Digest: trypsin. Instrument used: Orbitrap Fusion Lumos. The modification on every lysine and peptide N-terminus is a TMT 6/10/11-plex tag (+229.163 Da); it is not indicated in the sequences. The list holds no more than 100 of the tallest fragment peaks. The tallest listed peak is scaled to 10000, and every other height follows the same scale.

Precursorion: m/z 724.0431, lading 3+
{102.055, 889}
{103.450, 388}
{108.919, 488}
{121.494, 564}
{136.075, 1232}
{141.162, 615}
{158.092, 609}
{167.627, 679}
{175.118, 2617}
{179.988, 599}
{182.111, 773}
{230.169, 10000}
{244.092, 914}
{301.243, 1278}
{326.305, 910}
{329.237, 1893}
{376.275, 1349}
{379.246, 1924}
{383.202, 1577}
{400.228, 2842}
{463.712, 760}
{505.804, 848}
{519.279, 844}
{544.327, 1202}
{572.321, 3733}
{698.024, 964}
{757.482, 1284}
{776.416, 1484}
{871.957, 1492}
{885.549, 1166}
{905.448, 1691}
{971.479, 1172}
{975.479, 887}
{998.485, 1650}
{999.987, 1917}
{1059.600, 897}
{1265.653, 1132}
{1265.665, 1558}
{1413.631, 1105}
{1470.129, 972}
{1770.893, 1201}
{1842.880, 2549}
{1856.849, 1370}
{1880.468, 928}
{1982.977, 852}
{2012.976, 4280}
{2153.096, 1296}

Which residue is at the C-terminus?
The residue is arginine (R).

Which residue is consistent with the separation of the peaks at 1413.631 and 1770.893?
The separation is 357.262, consistent with lysine (K) with a TMT 6/10/11-plex tag at residue mass 357.258.

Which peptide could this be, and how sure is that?
VNEFGESYEEKPQR - almost certain

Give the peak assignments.
175.118: y1, 400.228: y3, 757.482: y4, 379.246: y4++, 1265.665: y8, 329.237: b1, 572.321: b3, 776.416: b5, 905.448: b6, 1413.631: b10, 1770.893: b11, 158.092: y1-NH3, 383.202: y3-NH3, 301.243: a1, 544.327: a3, 102.055: imm(E), 136.075: imm(Y), 230.169: cleaved tag